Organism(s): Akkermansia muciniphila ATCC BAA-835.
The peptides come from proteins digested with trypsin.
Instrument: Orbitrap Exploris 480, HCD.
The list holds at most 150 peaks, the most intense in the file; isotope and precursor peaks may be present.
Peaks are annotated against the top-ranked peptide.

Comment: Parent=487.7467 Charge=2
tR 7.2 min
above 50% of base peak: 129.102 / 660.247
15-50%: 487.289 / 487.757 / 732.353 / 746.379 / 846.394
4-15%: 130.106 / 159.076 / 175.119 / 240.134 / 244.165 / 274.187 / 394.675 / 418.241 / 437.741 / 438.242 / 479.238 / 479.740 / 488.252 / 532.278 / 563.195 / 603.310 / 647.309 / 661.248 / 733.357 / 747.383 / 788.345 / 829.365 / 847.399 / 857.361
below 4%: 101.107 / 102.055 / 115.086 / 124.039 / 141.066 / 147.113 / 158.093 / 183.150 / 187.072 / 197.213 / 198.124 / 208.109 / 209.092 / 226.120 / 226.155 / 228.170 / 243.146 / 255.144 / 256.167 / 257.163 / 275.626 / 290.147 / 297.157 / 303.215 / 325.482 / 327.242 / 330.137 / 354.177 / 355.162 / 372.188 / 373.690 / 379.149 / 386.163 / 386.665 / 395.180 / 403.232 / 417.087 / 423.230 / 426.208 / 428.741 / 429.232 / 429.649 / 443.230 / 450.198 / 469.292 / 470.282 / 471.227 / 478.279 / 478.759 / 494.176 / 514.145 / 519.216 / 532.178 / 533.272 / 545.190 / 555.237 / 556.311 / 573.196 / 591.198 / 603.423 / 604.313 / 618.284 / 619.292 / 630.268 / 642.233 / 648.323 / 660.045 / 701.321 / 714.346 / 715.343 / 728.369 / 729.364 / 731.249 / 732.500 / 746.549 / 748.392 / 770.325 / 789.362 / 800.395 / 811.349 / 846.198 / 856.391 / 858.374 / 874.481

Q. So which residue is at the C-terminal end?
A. R, arginine.

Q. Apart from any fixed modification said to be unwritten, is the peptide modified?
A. Modifications to report: none.

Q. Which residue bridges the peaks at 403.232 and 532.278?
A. The interval measures 129.046 and matches glutamate (E), residue mass 129.043.

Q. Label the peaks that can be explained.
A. 175.12 [y_1+ +R] | 274.19 [y_2+ +V] | 403.23 [y_3+ +E] | 532.28 [y_4+ +E] | 603.31 [y_5+ +A] | 732.35 [y_6+ +E] | 846.39 [y_7+ +N] | 243.15 [b_2+ +KN] | 372.19 [b_3+ +E] | 443.23 [b_4+ +A] | 158.09 [y_1-NH3+] | 257.16 [y_2-NH3+] | 714.35 [y_6-H2O+] | 829.37 [y_7-NH3+] | 226.12 [b_2-NH3+] | 354.18 [b_3-H2O+] | 355.16 [b_3-NH3+] | 555.24 [b_5-NH3+] | 101.11 [a_1+] | 479.24 [precursor-NH3++] | 102.06 [Imm-E] | 479.74 [precursor-NH3++ isotope] | 604.31 [y_5+ isotope] | 715.34 [y_6-H2O+ isotope] | 733.36 [y_6+ isotope] | 847.40 [y_7+ isotope]

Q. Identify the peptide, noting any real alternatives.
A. KNEAEEVR
ID confidence: 90%

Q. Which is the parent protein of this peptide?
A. GMP synthase (glutamine-hydrolyzing) (Amuc_0738, B2UQ39), residues 251 to 258.

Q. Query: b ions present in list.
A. b2, b3 and b4.